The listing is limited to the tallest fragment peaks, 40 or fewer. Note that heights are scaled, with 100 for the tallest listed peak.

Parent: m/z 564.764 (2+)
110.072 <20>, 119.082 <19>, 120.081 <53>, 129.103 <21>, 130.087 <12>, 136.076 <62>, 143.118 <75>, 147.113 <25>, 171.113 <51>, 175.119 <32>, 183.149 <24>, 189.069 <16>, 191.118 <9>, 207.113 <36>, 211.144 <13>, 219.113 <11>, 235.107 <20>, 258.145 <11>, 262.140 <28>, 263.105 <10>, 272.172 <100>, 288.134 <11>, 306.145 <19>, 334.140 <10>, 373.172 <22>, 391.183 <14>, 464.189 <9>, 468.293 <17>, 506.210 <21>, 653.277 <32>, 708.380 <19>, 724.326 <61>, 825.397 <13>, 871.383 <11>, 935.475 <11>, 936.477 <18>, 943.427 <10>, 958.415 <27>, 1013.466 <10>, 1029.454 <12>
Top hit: VASFAFDEDK (prob. 99%)
Molecular formula: C51H73N11O18; Calculated monoisotopic mass: 1127.5135 Da; Neutral mass: 1127.513 Da; Stretches of unproven order: F4-A5
Fragment ions: 147.113 [y(1) +K]; 262.140 [y(2) +D]; 391.183 [y(3) +E]; 506.210 [y(4) +D]; 653.277 [y(5) +F]; 871.383 [y(7) +FA]; 958.415 [y(8) +S]; 1029.454 [y(9) +A]; 171.113 [b(2) +VA]; 258.145 [b(3) +S]; 129.103 [y(1)-H2O]; 130.087 [y(1)-NH3]; 373.172 [y(3)-H2O]; 143.118 [a(2)]; 191.118 [internal FA-CO]; 207.113 [internal SF-CO]; 219.113 [internal FA]; 235.107 [internal SF]; 263.105 [internal FD]; 288.134 [internal ASF-H2O]; 306.145 [internal ASF]; 334.140 [internal AFD]; 120.081 [F immonium]

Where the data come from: The study covers Spodoptera frugiperda and Trichoplusia ni. Experimental condition: strain: Sf21; material: cells; extract: tryptic peptides, high pH reversed-phase prefractionated; method: MaxQuant Andromeda peak list, HCD FTMS. Protein digestion was performed with trypsin. Fragment peaks have been charge-reduced to 1+ wherever their charge could be determined.